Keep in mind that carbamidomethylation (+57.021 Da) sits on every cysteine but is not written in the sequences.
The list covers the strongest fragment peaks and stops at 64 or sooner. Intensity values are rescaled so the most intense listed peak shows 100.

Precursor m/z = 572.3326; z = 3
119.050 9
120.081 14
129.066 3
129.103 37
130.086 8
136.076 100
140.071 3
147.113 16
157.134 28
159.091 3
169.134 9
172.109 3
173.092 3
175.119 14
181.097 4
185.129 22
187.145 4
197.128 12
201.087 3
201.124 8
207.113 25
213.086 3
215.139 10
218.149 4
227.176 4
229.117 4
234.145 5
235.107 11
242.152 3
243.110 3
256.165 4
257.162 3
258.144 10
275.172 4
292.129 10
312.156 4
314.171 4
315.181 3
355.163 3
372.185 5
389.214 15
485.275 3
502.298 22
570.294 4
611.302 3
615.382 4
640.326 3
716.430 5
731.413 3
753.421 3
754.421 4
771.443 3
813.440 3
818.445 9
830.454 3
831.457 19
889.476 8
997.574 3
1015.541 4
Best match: QTGKTAIAIDTIINQK
ID confidence: high
Runners-up: n/a
Modified residues: none
Monoisotopic mass: 1713.9625 Da
Mass error: +7.8 ppm
Bond coverage: 8 of 15
Precursor neutral mass: 1713.976 Da
Residues whose order the peaks leave open: Q1-A8
Interpreted peaks: y1 = 147.113, y2 = 275.172, y3 = 389.214, y4 = 502.298, y5 = 615.382, y6 = 716.430, y7 = 831.457, b8 = 771.443, y1-18 = 129.103, y1-17 = 130.086, y2-18 = 257.162, y2-17 = 258.144, y3-17 = 372.185, y4-17 = 485.275, y7-18 = 813.440, y9-18 = 997.574, b2-17 = 213.086, b6-17 = 570.294, b8-18 = 753.421, int. AIA = 256.165

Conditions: Organism(s): Microbacterium sp. Sample conditions: strain: HG3. The protein sample was treated with trypsin for digestion. Spectra were acquired on Q Exactive HF.